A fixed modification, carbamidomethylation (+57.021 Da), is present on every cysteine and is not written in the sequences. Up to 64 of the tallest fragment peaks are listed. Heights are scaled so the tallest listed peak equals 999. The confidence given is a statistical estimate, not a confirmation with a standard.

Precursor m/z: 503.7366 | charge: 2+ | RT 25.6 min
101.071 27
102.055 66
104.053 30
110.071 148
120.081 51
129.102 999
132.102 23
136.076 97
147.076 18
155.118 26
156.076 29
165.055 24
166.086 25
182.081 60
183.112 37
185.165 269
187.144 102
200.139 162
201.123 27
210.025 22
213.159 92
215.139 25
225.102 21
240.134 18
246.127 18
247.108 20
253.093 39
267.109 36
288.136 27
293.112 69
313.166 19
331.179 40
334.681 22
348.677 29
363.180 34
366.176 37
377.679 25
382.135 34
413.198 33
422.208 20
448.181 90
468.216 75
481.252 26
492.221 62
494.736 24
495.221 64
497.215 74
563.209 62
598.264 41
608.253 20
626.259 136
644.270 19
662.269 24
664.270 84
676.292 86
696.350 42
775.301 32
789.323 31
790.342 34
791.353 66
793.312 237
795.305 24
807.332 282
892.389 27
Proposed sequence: AKMLDHEY
Confidence: 99%
Mods: none
Chemical formula: C44H67N11O14S
Calculated mass: 1005.4590 Da
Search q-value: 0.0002
Species: Homo sapiens
Stretches of unproven order: none
Assignments:
182.08 y1 +Y
448.18 y3 +HE
563.21 y4 +D
676.29 y5 +L
807.33 y6 +M
468.22 y7++ +K
200.14 b2 +AK
331.18 b3 +M
696.35 b6 +LDH
348.68 b6++
413.20 b7++ +E
293.11 y2-H2O
789.32 y6-H2O
183.11 b2-NH3
313.17 b3-H2O
495.22 precursor-NH3++
366.18 internal LDH
382.14 internal DHE
497.22 internal MLDH
102.06 E immonium
104.05 M immonium
110.07 H immonium
136.08 Y immonium

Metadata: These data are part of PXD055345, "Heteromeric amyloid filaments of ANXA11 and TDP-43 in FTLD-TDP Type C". Sample organism: Homo sapiens. Conditions of this sample: material: prefrontal cortex, sarkosyl-insoluble filament extract; clinical group: FTLD-TDP type C; extract: sarkosyl-insoluble, chymotrypsin digest; fraction: 1. Digestion enzyme: chymotrypsin. The fragmentation method was HCD, and the measurements were made on Q Exactive Plus.